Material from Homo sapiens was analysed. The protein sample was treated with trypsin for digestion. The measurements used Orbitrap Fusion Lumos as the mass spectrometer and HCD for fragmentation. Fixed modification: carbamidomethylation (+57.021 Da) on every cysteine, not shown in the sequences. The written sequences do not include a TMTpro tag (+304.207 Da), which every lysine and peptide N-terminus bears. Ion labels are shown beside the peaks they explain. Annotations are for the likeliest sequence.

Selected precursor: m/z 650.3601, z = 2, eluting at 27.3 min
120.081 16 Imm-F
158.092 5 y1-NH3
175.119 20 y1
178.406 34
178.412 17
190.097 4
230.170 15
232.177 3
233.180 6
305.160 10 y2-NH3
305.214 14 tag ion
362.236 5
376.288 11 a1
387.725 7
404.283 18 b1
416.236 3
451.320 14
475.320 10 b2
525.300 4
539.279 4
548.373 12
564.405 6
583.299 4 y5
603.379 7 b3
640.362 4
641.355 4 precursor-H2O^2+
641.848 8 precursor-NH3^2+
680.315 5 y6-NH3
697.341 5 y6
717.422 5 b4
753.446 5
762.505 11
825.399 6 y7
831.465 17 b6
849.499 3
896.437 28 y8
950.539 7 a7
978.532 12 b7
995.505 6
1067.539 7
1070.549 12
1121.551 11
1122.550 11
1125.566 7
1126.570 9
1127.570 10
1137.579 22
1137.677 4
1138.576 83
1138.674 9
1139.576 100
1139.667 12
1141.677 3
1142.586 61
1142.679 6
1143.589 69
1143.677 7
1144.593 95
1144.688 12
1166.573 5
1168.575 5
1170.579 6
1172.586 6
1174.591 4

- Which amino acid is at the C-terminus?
  Arginine, symbol R.

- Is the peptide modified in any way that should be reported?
  No.

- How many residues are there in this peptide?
  Number of residues: 9.

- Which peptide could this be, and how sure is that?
  1. VAQNGGFFR | confident

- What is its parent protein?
  N-acetylglucosamine-1-phosphodiester alpha-N-acetylglucosaminidase (NAGPA, Q9UK23), residues 134 to 142.

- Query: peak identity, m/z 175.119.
  Ion y1 is the peak at m/z 175.119: the last residue (R), charge 1+.

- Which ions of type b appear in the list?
  b1, b2, b3, b4, b6 and b7.